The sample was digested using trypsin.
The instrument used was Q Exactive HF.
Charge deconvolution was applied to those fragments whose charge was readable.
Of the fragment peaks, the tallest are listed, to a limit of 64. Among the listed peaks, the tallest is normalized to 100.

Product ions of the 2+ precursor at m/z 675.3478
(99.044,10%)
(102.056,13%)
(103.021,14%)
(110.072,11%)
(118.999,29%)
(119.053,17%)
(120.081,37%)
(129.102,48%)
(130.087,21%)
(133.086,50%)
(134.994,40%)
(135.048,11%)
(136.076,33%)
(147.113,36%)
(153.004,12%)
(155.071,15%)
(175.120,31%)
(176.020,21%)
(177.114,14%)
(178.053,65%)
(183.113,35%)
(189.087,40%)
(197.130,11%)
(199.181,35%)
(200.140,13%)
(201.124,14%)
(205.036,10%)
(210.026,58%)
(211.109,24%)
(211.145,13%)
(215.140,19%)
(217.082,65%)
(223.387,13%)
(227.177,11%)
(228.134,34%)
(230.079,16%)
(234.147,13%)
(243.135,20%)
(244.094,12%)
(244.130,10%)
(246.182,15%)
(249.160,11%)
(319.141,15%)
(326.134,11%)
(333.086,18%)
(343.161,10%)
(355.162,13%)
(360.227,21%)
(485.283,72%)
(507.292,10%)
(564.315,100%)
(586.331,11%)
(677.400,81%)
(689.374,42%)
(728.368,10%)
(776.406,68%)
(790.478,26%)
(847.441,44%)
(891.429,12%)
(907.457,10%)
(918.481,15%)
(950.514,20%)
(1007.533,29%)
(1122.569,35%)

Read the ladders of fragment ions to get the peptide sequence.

With a charge of 2+, the precursor at m/z 675.3478 amounts to 1348.681 Da as a neutral molecule.

Reading the y ions from the C-terminus, with water plus a proton (19.018) as the start:
y1 147.113: +128.095 = K
y2 246.182: +99.069 = V
y3 360.227: +114.045 = N
y4 507.292: +147.065 = F
y5 564.315: +57.023 = G
y6 677.400: +113.085 = L/I
y7 790.478: +113.078 = L/I
y8 950.514: +160.036 = C(+57.02)
y9 1007.533: +57.019 = G
y10 1122.569: +115.036 = D
The last y ion falls 227.12 short of MH+, which corresponds to a mass that would fit A + R, or L/I + N, or Q + V

b ladder, starting at 1.007 for a proton, read from the N-terminus:
b2 228.134: +227.127 = a mass that would fit A + R, or L/I + N, or Q + V
b3 343.161: +115.027 = D

Together the steps give <227.127>DGC[+57.0215]LLGFNVK, with each open stretch written as its mass. L is written for L/I.

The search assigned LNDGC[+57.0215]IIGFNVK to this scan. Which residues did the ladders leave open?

227.127 Da is LN, whose residues add up to 227.127.
Whole peptide: calculated 1348.681 Da, measured 1348.681.

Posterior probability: 99%
Ion assignments:
mz,ion
564.315,y5
677.400,y6
129.102,y1-H2O
120.081,imm F
147.113,y1
1122.569,y10
228.134,b2
1007.533,y9
790.478,y7
211.109,b2-NH3
360.227,y3
130.087,y1-NH3
950.514,y8
333.086,internal DGC[+57.0215]
246.182,y2
319.141,internal GFN
200.140,a2
326.134,b3-NH3
343.161,b3
507.292,y4